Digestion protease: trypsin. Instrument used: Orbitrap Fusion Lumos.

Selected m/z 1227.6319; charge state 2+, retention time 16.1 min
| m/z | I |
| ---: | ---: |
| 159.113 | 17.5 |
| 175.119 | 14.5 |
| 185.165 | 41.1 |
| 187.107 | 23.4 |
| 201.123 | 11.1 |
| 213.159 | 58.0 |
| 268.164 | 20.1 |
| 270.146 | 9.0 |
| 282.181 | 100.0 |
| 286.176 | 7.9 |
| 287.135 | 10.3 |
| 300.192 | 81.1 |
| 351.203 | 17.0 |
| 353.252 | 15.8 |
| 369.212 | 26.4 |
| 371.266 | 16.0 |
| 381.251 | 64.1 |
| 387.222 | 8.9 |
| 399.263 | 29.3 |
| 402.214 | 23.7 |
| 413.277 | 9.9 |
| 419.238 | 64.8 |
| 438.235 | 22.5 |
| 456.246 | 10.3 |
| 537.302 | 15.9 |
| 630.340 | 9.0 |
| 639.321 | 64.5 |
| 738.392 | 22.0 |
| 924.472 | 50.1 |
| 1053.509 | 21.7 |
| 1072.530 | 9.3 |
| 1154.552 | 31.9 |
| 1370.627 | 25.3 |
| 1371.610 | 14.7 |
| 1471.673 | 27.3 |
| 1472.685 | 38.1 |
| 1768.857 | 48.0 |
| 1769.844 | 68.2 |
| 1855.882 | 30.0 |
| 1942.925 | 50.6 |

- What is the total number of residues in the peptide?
  Peptide length = 22 residues.

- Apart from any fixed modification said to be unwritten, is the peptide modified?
  Nope.

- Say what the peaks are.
  y1 (175.119), y3 (419.238), y5 (639.321), y6 (738.392), y7 (924.472), y8 (1053.509), y9 (1154.552), y11 (1370.627), y12 (1471.673), y15 (1768.857), y16 (1855.882), y17 (1942.925), b2 (213.159), b3 (300.192), b4 (399.263), y3-NH3 (402.214), b3-H2O (282.181), b4-H2O (381.251), a2 (185.165), a4 (371.266), int. VS-CO (159.113), int. VS (187.107), int. IS (201.123), int. VSV-H2O (268.164), int. VSV (286.176), int. SVIS (387.222), y12 iso1 (1472.685)

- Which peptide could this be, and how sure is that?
  IVSVISSPSLTSETEWVGYPFR (0.99)